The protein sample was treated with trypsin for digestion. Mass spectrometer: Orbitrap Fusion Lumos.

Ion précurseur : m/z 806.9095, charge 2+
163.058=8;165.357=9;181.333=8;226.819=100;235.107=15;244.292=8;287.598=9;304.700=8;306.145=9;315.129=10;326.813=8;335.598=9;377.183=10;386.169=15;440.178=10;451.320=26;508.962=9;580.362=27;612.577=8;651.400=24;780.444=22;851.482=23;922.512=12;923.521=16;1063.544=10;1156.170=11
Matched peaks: 235.107 (b2) | 306.145 (b3) | 315.129 (internal ANE) | 377.183 (b4) | 386.169 (internal AANE) | 451.320 (y1) | 580.362 (y2) | 651.400 (y3) | 780.444 (y4) | 851.482 (y5) | 922.512 (y6)
Putative peptide: YAAANEAAAEAEK(+304.21)
Posterior probability: 0.99
Formula: C63[13C]7H110N16[15N]2O25
Theoretical neutral mass: 1611.8065 Da
Mass error: -1.3 ppm
Matched intensity: 46%
Bonds covered: 9 of 12
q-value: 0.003
Source protein: Polyribonucleotide nucleotidyltransferase (pnp, Q6MMS2)
Protein's organism: Bdellovibrio bacteriovorus
Residues whose order the peaks leave open: Y1-A2, N5-A7